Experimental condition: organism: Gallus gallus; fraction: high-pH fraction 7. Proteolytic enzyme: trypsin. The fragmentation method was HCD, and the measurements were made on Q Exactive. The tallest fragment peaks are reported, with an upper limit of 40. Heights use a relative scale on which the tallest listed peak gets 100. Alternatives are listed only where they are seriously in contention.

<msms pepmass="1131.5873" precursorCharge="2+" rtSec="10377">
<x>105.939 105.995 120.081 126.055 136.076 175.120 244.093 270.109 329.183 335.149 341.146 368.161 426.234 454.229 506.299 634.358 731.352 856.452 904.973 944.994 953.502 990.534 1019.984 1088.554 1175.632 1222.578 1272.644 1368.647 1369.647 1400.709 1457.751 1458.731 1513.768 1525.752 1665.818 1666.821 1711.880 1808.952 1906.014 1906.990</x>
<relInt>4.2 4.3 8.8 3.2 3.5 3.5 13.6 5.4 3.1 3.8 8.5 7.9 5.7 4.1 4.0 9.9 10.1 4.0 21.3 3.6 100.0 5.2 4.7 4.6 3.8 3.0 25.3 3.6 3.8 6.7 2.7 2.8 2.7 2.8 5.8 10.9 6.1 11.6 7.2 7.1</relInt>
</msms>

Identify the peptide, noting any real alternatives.
* GDALPPPTLQPSPLFPAVEC[Carbamidomethyl]R - confident

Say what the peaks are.
120.081 (imm. F), 175.120 (y1), 244.093 (b3), 335.149 (y2), 426.234 (a5), 454.229 (b5), 506.299 (internal PPPTL), 634.358 (internal PPPTLQ), 731.352 (y6), 856.452 (y15(2+)), 904.973 (y16(2+)), 944.994 (y17-17(2+)), 953.502 (y17(2+)), 990.534 (b10), 1088.554 (y9), 1272.644 (y11), 1400.709 (y12), 1513.768 (y13), 1711.880 (y15), 1808.952 (y16), 1906.014 (y17)

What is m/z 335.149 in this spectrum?
The ion observed at m/z 335.149 is y2. It represents the last 2 residues (CR), charge 1+.